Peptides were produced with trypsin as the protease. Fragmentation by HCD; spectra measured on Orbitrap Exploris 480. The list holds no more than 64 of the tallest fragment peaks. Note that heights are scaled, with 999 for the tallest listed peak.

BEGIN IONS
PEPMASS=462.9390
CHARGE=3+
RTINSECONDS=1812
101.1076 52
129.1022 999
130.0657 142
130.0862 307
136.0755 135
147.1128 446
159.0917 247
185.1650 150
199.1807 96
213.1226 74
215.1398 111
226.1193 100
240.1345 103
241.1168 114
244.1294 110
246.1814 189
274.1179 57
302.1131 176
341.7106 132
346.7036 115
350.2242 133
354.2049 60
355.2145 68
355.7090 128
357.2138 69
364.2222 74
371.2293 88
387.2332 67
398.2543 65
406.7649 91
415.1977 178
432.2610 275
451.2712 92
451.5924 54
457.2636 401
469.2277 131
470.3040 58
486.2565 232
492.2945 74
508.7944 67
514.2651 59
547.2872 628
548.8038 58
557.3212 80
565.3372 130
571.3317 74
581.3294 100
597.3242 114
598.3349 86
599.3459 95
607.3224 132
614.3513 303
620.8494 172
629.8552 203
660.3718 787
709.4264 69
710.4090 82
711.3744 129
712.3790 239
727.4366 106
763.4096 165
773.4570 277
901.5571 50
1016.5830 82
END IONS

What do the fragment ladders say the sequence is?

Precursor m/z 462.9390 at 3+ works out to 1385.795 Da neutral mass.

The y series goes from the C-terminus, and its starting value is water plus a proton (19.018):
y1 147.1128: +128.0950 = K
y2 246.1814: +99.0686 = V
y3 432.2610: +186.0796 = W
y4 547.2872: +115.0262 = D
y5 660.3718: +113.0846 = L/I
y6 773.4570: +113.0852 = L/I
y7 901.5571: +128.1001 = K
y8 1016.5830: +115.0259 = D
Gap between the last y ion and the whole peptide (MH+): 370.22 = a gap (residues unknown)

b series, reading in from the N-terminus, initial value a proton (1.007):
b(n) 371.2293: +370.2220 = a gap (residues unknown)
b(n) 486.2565: +115.0272 = D
b(n) 614.3513: +128.0948 = K
b(n) 727.4366: +113.0853 = L/I

What the steps support is {370.2220}DKLLDWVK; they leave the rest open. L = Leu or Ile.

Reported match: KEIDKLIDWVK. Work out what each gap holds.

370.2220 Da is KEI, whose residues add up to 370.222.
The peptide's calculated mass is 1385.792 Da.

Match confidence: firm, 99%
Peak assignments: y1-H2O at 129.1022, y5 at 660.3718, y4 at 547.2872, y1 at 147.1128, prec-NH3+++ at 457.2636, y1-NH3 at 130.0862, b5 at 614.3513, y6 at 773.4570, y3 at 432.2610, immonium W at 159.0917, b4 at 486.2565, y10++ at 629.8552, y2 at 246.1814, int. IDW at 415.1977, int. DW at 302.1131, b10++ at 620.8494, b4-NH3 at 469.2277, y9++ at 565.3372, b6-NH3++ at 355.7090, b2-NH3 at 241.1168, b5-NH3 at 597.3242, int. DK at 244.1294, b6 at 727.4366, b2-H2O at 240.1345, b3 at 371.2293, b6-NH3 at 710.4090, y8 at 1016.5830, b6++ at 364.2222, int. IDK at 357.2138, b6-H2O at 709.4264, b6-H2O++ at 355.2145, y6++ at 387.2332, y8++ at 508.7944, b3-NH3 at 354.2049, int. IDWV at 514.2651, int. DW-CO at 274.1179, a1 at 101.1076, y7 at 901.5571